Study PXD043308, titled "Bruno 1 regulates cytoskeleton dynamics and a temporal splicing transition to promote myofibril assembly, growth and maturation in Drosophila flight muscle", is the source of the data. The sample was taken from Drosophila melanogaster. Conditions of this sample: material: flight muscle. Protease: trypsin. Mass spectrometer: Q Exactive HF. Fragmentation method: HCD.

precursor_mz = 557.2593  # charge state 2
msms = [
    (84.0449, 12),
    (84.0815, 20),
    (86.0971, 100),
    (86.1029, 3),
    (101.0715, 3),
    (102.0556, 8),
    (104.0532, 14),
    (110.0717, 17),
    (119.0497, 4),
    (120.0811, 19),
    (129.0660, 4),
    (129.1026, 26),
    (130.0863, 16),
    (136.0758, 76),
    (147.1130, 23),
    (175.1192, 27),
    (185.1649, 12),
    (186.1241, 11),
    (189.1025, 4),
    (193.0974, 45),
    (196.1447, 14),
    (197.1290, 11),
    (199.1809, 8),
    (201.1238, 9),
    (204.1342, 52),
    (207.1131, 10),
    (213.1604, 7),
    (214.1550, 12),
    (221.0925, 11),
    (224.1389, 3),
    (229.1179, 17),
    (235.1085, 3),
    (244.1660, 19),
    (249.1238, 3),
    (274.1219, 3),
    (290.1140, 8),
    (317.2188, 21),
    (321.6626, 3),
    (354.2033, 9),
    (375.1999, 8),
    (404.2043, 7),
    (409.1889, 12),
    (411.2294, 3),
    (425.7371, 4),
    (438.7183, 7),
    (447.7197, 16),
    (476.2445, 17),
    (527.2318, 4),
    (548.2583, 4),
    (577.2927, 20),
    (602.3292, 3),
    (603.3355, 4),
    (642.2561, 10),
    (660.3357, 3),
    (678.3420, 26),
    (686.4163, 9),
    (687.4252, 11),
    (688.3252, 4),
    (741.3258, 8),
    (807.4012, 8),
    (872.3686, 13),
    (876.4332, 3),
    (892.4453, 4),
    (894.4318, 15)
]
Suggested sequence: QIMVDC[Carbamidomethyl]YGK [0.99]
PTMs: carbamidomethylation on C6
Theoretical neutral mass: 1112.4995 Da
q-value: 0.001
Source protein: Farnesyl pyrophosphate synthase (Fpps, Q7KN61)
Location: 350-358
Measured neutral mass: 1112.504 Da
Explained peaks: y1 (147.1130); y2 (204.1342); y4 (527.2318); y5 (642.2561); y6 (741.3258); y7 (872.3686); y1-H2O (129.1026); y1-NH3 (130.0863); y2-H2O (186.1241); b2-H2O (224.1389); a1 (101.0715); a2 (214.1550); parent-H2O++ (548.2583); Q-NH3 immonium (84.0449); K-NH3 immonium (84.0815); L/I immonium (86.0971); M immonium (104.0532); Y immonium (136.0758)